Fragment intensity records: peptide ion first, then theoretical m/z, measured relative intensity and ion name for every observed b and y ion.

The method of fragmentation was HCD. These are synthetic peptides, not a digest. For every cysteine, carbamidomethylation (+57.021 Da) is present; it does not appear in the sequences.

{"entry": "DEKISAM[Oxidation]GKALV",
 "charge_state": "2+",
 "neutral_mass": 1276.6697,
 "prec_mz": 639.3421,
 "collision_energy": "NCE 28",
 "mass_to_charge": [118.086,231.170,245.077,302.207,373.172,430.302,486.256,487.324,488.742,517.307,524.261,573.288,580.803,581.829,634.359,644.325,705.396,791.360,792.428,848.382,905.512,976.477,1033.607,1047.514,1160.598],
 "RelativeIntensity": [0.040,0.230,0.150,0.040,0.350,0.040,0.680,0.130,0.110,0.570,0.890,0.140,1.000,0.490,0.120,0.110,0.170,0.130,0.750,0.080,0.450,0.190,0.060,0.150,0.030],
 "annotation": ["y(1)","y(2)","b(2)","y(3)","b(3)","y(4)","b(4)","y(5)","b(9)^2+","y(10)^2+","b(10)^2+","b(5)","b(11)^2+","y(11)^2+","y(6)","b(6)","y(7)","b(7)","y(8)","b(8)","y(9)","b(9)","y(10)","b(10)","b(11)"]}

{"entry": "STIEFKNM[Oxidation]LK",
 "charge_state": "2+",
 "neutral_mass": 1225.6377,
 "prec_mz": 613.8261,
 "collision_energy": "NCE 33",
 "mass_to_charge": [147.113,189.087,260.197,302.171,398.723,407.232,431.214,463.244,519.786,521.275],
 "RelativeIntensity": [0.670,1.000,0.223,0.181,0.202,0.277,0.170,0.096,0.223,0.638],
 "annotation": ["y(1)","b(2)","y(2)","b(3)","y(6)^2+","y(3)","b(4)","y(7)^2+","y(8)^2+","y(4)"]}

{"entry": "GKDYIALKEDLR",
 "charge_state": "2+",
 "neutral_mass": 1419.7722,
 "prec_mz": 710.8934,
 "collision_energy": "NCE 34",
 "mass_to_charge": [175.119,186.124,288.203,301.151,403.230,422.748,464.214,479.290,532.273,560.822,577.298,618.335,648.335,660.367,682.383,761.419,773.452,844.489,957.573,1120.636,1133.584,1235.663],
 "RelativeIntensity": [0.130,0.170,1.000,0.270,0.070,0.030,0.180,0.030,0.110,0.050,0.070,0.070,0.060,0.210,0.020,0.040,0.250,0.690,0.290,0.160,0.080,0.170],
 "annotation": ["y(1)","b(2)","y(2)","b(3)","y(3)","y(7)^2+","b(4)","y(8)^2+","y(4)","y(9)^2+","b(5)","y(10)^2+","b(6)","y(5)","y(11)^2+","b(7)","y(6)","y(7)","y(8)","y(9)","b(10)","y(10)"]}

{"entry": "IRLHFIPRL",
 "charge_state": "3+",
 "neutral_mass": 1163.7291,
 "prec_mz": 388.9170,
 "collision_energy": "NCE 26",
 "mass_to_charge": [132.102,193.132,260.671,270.192,334.206,383.277,385.256,390.748,391.737,448.279,498.340,520.335,526.330,645.408,667.404,780.488],
 "RelativeIntensity": [0.010,0.020,0.220,0.030,0.260,0.020,1.000,0.070,0.020,0.010,0.280,0.650,0.070,0.280,0.240,0.020],
 "annotation": ["y(1)","y(3)^2+","b(4)^2+","b(2)","b(5)^2+","b(3)","y(3)","b(6)^2+","y(6)^2+","y(7)^2+","y(4)","b(4)","y(8)^2+","y(5)","b(5)","b(6)"]}

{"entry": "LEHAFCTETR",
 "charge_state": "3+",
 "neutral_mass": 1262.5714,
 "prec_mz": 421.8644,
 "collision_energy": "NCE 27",
 "mass_to_charge": [175.119,243.134,253.632,276.167,299.653,333.647,379.668,380.193,405.209,407.182,451.230,506.257,511.230,575.751,598.298,666.288,758.329,813.356,884.393],
 "RelativeIntensity": [0.140,0.060,0.040,0.730,0.050,0.070,0.020,0.170,0.600,0.050,0.320,1.000,0.070,0.090,0.350,0.250,0.100,0.090,0.100],
 "annotation": ["y(1)","b(2)","y(4)^2+","y(2)","b(5)^2+","y(5)^2+","b(6)^2+","b(3)","y(3)","y(6)^2+","b(4)","y(4)","y(8)^2+","y(9)^2+","b(5)","y(5)","b(6)","y(6)","y(7)"]}